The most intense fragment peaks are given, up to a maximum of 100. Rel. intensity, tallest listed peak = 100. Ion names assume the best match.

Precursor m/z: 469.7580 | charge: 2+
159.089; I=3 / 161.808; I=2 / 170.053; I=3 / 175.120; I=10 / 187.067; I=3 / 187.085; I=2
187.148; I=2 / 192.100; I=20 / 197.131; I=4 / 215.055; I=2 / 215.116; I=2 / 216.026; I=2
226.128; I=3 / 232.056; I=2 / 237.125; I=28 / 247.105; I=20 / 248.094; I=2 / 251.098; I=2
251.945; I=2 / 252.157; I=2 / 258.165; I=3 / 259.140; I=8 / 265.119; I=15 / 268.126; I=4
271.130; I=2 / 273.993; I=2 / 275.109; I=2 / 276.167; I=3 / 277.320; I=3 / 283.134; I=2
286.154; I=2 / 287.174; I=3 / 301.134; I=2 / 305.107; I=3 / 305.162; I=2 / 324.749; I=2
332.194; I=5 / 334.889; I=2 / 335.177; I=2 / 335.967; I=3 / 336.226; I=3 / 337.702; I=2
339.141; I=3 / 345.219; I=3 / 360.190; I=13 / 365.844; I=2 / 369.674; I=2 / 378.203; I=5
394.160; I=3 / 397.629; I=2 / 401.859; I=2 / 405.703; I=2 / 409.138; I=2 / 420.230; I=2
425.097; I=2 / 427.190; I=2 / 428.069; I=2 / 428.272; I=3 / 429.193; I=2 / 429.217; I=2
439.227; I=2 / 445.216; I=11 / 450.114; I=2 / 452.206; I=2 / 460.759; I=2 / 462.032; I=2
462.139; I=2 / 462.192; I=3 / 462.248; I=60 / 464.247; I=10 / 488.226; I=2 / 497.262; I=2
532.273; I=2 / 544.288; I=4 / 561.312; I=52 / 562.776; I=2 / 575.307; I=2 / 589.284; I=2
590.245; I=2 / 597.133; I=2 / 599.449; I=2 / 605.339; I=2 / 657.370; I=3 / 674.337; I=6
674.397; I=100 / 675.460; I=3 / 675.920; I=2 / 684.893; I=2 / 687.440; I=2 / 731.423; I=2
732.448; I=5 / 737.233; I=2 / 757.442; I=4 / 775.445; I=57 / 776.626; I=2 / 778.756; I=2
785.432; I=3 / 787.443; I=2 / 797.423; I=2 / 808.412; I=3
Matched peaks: 175.120 is y1 | 276.167 is y2 | 462.248 is y3 | 561.312 is y4 | 674.397 is y5 | 337.702 is y5++ | 775.445 is y6 | 265.119 is b2 | 378.203 is b3 | 259.140 is y2-NH3 | 445.216 is y3-NH3 | 544.288 is y4-NH3 | 657.370 is y5-NH3 | 757.442 is y6-H2O | 247.105 is b2-H2O | 360.190 is b3-H2O | 237.125 is a2 | 460.759 is parent-H2O++ | 286.154 is internal VW | 159.089 is immonium W
Proposed sequence: YTLVWTR [secure]
Formula: C45H67N11O11 | Theoretical neutral mass: 937.5022 Da | Precursor error: -0.8 ppm | Intensity explained: 65% | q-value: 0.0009 | Source protein: Basement membrane-specific heparan sulfate proteoglycan core protein (Hspg2, Q05793) | Organism: Mus musculus | Observed mass: 937.501 Da | Cleavage: one end was not made by the enzyme

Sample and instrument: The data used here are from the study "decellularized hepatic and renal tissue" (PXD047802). Source species: Mus musculus. Decellularized scaffolds extracted with 4% CHAPS buffer, urea, on-filter (FASP) trypsin digestion, ZipTip C18 desalting; nanoHPLC 90 min 2–44% acetonitrile gradient on Impact II ESI-QTOF, label-free quantification. Digestion: trypsin. The mass spectrometer used for acquisition was impact II.